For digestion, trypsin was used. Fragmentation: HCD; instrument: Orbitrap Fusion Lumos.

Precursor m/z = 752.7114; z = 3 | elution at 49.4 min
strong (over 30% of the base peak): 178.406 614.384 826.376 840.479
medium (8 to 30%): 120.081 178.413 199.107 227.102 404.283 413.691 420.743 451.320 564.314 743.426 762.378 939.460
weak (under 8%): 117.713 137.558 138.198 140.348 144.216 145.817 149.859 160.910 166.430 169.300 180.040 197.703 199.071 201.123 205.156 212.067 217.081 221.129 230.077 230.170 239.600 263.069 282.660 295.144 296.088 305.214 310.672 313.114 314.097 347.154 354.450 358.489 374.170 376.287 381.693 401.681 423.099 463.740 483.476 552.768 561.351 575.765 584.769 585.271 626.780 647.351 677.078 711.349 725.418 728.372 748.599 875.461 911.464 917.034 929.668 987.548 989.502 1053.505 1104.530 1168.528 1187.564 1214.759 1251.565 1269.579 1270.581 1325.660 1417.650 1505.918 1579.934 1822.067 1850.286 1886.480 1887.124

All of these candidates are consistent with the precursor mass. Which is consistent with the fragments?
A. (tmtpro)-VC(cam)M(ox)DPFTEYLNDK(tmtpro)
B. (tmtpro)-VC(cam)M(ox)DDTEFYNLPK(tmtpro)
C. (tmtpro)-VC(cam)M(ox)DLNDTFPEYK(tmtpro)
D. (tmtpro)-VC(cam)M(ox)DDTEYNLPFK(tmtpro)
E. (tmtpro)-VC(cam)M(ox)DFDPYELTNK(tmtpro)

Answer C: (tmtpro)-VC(cam)M(ox)DLNDTFPEYK(tmtpro). Matched b and y ions: 5 for A, 5 for B, 14 for C, 5 for D and 5 for E.

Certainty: very strong
Peak identities:
120.081 → imm(F)
199.071 → DT-18 internal
199.107 → PE-28 internal
217.081 → DT internal
227.102 → PE internal
230.077 → ND internal
263.069 → M(ox)D internal
305.214 → cleaved tag
374.170 → FPE internal
376.287 → a1
404.283 → b1
420.743 → y4^2+
423.099 → C(cam)M(ox)D internal
451.320 → y1
564.314 → b2
614.384 → y2
647.351 → b3-64
711.349 → b3
725.418 → y3-18
743.426 → y3
762.378 → b4-64
826.376 → b4
840.479 → y4
875.461 → b5-64
911.464 → a5
939.460 → b5
987.548 → y5
989.502 → b6-64
1053.505 → b6
1104.530 → b7-64
1168.528 → b7
1251.565 → b8-18
1269.579 → b8
1270.581 → b8 M+1